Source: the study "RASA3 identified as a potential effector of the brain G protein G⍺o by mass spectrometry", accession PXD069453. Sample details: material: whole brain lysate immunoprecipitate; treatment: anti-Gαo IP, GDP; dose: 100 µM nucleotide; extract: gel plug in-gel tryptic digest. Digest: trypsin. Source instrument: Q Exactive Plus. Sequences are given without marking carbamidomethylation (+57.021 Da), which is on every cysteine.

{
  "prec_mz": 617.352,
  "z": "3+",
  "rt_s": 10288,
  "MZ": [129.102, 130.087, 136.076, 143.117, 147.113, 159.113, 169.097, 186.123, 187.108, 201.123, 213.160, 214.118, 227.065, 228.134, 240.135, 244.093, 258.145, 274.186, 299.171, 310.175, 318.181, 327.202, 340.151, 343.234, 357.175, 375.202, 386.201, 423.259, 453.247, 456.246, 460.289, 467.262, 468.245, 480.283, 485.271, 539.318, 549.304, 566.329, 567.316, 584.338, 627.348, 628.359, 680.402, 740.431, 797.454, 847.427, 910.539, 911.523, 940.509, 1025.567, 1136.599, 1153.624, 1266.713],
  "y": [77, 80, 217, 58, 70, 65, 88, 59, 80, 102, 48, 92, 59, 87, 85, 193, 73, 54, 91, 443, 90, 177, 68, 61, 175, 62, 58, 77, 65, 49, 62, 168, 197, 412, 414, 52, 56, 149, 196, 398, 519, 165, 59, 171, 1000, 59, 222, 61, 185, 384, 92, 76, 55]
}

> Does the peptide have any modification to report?
No, none.

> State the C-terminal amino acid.
Lysine [K].

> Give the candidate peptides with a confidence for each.
VSALNVLQDLGLFGLYK
Certainty: very high

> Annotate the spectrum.
129.10 is y1-H2O; 130.09 is y1-NH3; 136.08 is immonium Y; 147.11 is y1; 159.11 is a2; 169.10 is b2-H2O; 186.12 is internal NV-CO; 187.11 is b2; 213.16 is internal VL; 214.12 is internal NV; 228.13 is internal LN; 240.14 is b3-H2O; 244.09 is internal QD; 258.15 is b3; 299.17 is internal ALN; 310.18 is y2; 318.18 is internal GLF; 327.20 is internal LNV; 357.18 is internal LQD; 375.20 is internal GLFG; 386.20 is internal SALN; 423.26 is y3; 456.25 is internal VLQD; 467.26 is b5-H2O; 468.25 is b5-NH3; 480.28 is y4; 485.27 is b5; 566.33 is b6-H2O; 567.32 is b6-NH3; 584.34 is b6; 627.35 is y5; 680.40 is b7-NH3; 740.43 is y6; 797.45 is y7; 910.54 is y8; 940.51 is b9; 1025.57 is y9; 1136.60 is y10-NH3; 1153.62 is y10; 1266.71 is y11

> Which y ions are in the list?
y1, y2, y3, y4, y5, y6, y7, y8, y9, y10 and y11.

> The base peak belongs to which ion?
m/z 797.454 is due to y7, that is, the last 7 residues (GLFGLYK), charge 1+.

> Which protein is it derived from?
Electrogenic aspartate/glutamate antiporter SLC25A12, mitochondrial (Slc25a12, Q8BH59), residues 466 to 482.

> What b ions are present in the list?
b2, b3, b5, b6 and b9.